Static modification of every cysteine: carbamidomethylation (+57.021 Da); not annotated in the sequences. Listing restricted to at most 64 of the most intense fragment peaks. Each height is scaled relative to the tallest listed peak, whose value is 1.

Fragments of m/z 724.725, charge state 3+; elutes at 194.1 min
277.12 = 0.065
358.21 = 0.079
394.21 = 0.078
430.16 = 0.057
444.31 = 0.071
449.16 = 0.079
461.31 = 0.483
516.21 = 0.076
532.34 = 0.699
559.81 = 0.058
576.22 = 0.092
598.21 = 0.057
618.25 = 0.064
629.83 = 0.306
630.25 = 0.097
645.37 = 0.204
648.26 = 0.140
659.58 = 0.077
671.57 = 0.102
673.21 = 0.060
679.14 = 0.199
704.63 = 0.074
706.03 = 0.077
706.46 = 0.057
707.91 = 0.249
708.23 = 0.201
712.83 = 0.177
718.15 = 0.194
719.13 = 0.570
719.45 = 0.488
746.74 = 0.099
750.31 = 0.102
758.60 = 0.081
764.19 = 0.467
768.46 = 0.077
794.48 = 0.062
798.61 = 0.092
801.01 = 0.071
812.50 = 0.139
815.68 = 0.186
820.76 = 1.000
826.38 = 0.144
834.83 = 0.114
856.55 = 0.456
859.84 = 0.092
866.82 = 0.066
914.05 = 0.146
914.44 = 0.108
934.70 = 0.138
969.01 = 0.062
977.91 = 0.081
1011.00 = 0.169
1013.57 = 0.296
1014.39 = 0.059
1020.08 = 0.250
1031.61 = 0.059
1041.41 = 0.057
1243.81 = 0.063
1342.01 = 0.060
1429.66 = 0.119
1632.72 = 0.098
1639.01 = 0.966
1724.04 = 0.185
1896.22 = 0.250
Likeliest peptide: FEGDPAEITAQVVGLLANEAK
Estimated probability: 99%
Not ruled out: none found
Chemical formula: C96H154N24O33
Monoisotopic mass: 2171.1110 Da
Bond coverage: 10 of 20
Protein: Electron transfer flavoprotein, subunit beta (BamO, A0A975GRI1)
Residues: 238-258
Taxon: Desulfonema magnum
Peak assignments:
- 277.12: b2
- 444.31: y4-NH3
- 449.16: b4
- 461.31: y4
- 516.21: b10^2
- 532.34: y5
- 629.83: b12^2
- 645.37: y6
- 707.91: b14^2
- 719.13: precursor-H2O^3
- 758.60: y7
- 764.19: b15^2
- 798.61: y8-NH3
- 815.68: y8
- 820.76: b16^2
- 856.55: b17^2
- 914.44: y9
- 969.01: b19-H2O^2
- 977.91: b19^2
- 1031.61: b10
- 1724.04: y17
- 1896.22: y19

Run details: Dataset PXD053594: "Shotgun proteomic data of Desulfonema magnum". Sample source (organism): Desulfonema magnum str. Montpellier. The sample: material: cells; medium: butyrate; extract: whole-cell lysate, in-solution tryptic digest (shotgun). Digestion enzyme: trypsin. The instrument in this experiment was Bruker Daltonics amaZon series. Fragment tolerance: 0.5 m/z.